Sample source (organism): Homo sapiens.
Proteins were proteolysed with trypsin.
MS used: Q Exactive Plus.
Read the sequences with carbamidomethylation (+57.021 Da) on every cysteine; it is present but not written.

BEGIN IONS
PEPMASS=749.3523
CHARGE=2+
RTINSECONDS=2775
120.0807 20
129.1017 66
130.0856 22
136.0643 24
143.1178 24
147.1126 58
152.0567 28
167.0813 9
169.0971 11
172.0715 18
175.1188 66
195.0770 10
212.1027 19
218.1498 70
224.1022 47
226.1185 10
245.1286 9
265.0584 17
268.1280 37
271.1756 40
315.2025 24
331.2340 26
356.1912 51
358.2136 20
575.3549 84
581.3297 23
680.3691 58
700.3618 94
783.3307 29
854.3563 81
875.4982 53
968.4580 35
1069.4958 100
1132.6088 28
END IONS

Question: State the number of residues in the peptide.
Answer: Its length is 13 residues.

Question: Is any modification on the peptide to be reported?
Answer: Yes, namely phosphorylation on S1.

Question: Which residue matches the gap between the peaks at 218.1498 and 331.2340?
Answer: Observed difference: 113.0842. Matching residue: leucine or isoleucine (L/I). Residue mass: 113.0841.

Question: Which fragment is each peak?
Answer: b10-H3PO4 1069.4958; prec-H3PO4++ 700.3618; y5 575.3549; y2 218.1498; y1-H2O 129.1017; y1 147.1126; y8 875.4982; b3-H3PO4 268.1280; y10 1132.6088; y3 331.2340; y1-NH3 130.0856; PFI internal 358.2136; immonium F 120.0807; b2 265.0584; AP internal 169.0971; PF internal 245.1286; b2-H3PO4 167.0813

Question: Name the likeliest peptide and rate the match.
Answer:
* S(+79.97)PTQETQAPFIAK, confident, 99%